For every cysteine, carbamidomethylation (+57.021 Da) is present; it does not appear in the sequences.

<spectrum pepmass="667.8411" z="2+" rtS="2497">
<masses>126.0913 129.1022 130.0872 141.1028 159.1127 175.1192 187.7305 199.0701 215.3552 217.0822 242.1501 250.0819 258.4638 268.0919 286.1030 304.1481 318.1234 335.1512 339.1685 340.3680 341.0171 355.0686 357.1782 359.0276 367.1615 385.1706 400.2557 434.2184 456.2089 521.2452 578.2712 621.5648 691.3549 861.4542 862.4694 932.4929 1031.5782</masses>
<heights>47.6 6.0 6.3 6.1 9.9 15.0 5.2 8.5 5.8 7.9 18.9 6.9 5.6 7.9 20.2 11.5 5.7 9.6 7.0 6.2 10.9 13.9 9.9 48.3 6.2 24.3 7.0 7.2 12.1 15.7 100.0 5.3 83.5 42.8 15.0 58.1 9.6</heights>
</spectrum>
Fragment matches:
immonium K(ac)-NH3 126.0913
y1 175.1192
b2-H2O 199.0701
b2 217.0822
int(AK(+42.01)) 242.1501
b3-H2O 286.1030
y2-NH3 318.1234
y2 335.1512
b4-H2O 385.1706
y3 434.2184
b5-H2O 456.2089
y4 521.2452
y5 578.2712
y6 691.3549
y7 861.4542
y8 932.4929
y9 1031.5782
Shortlist:
- ESSVAK(+42.01)LGSVCR (almost certain, 99%)
PTMs: acetylation on K6 | Calculated mass: 1333.6660 Da | Backbone bonds with an ion: 10 of 11 | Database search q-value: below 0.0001

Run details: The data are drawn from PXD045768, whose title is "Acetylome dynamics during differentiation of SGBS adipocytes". Sample source (organism): Homo sapiens. The sample: strain: SGBS; material: differentiating adipocytes (cells); treatment: adipogenic differentiation; extract: acetyl-lysine immunoaffinity enriched peptides. Proteins were proteolysed with trypsin. Instrument used: Q Exactive HF.